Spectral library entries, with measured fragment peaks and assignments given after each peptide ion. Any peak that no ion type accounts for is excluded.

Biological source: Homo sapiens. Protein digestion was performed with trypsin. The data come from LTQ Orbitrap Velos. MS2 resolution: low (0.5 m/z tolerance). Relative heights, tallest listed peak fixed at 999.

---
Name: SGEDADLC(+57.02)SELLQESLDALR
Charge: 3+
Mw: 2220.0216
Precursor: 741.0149
mz_array: [1290.4, 1024.2, 474.4, 824.4, 466.4, 709.8, 958.3, 532.3, 767.9, 587.3, 579.3, 575.2, 674.4, 359.1, 914.4, 589.2, 931.7, 1177.2, 803.4, 645.6, 967.4, 1178.1, 774.1, 288.4, 688.4, 785.5, 1628.8]
intensity_array: [999, 977, 637, 466, 400, 355, 309, 301, 301, 298, 246, 213, 207, 203, 173, 162, 151, 138, 136, 131, 121, 118, 111, 107, 105, 78, 74]
annotation: ["b12", "b19++", "y4", "y14++", "y8++", "b13++", "b18-H2O++", "b10++", "y13++", "y5", "y10++", "b6", "y6", "y3", "y8-NH3", "b11++", "b17++ or y8", "b11", "y7", "b12++", "b18++", "b11 isotope", "b14++", "y2 or b6++", "b7", "y7-H2O", "y14-H2O"]
ID confidence: almost certain, 99%

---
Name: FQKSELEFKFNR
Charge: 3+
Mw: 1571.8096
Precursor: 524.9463
mz_array: [649.4, 585.2, 356.3, 436.1, 276.2, 477.1, 564.3, 862.3, 711.2, 620.1, 712.4]
intensity_array: [999, 240, 210, 185, 102, 91, 86, 82, 79, 30, 19]
annotation: ["y10++", "y9++", "y5++", "y3", "b2", "y7++", "y4", "b7", "y5", "b5", "y5 isotope"]
ID confidence: almost certain, 99%